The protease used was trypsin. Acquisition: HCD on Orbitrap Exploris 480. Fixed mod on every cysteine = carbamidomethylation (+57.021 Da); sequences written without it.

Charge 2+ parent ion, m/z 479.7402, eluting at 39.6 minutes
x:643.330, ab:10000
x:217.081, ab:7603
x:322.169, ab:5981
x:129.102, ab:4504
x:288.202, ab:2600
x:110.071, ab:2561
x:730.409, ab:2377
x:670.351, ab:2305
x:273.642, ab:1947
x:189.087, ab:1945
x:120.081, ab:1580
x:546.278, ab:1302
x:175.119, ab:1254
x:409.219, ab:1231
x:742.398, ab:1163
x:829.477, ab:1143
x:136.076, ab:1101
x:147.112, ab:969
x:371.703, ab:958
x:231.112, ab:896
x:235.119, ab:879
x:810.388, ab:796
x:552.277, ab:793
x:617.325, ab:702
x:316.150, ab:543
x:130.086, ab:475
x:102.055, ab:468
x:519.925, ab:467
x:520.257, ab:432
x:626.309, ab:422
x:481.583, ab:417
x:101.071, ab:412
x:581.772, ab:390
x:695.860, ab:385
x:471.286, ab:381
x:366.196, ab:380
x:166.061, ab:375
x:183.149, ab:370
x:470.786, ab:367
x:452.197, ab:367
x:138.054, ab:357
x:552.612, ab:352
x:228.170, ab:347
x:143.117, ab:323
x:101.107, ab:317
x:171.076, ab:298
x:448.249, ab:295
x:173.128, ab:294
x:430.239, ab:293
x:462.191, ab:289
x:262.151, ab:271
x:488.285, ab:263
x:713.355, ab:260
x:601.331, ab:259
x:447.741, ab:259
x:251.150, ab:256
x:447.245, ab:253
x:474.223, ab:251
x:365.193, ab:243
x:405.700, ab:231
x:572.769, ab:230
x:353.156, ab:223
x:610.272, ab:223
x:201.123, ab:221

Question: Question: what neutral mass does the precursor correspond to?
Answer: 957.466 Da, where the mass equals 2 times (m/z − 1.00728).

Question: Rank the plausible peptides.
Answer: TDVPFHSR
Probability correct: 95%

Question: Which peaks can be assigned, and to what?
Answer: 643.33 is y(5), 217.08 is b(2), 322.17 is y(5)^2+, 110.07 is H immonium, 273.64 is y(4)^2+, 189.09 is a(2), 120.08 is F immonium, 546.28 is y(4), 175.12 is y(1), 742.40 is y(6), 371.70 is y(6)^2+, 316.15 is b(3), 626.31 is y(5)-NH3, 262.15 is y(2)

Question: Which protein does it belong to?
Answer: beta-N-acetylhexosaminidase (SAMN04487924_104179, A0A1H4A4Y3, Bacteroides xylanisolvens), residues 226 to 233; it is shared, with other genes numbering 15.

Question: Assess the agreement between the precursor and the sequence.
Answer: By calculation the m/z is 479.7407, which means an error of -1.0 ppm.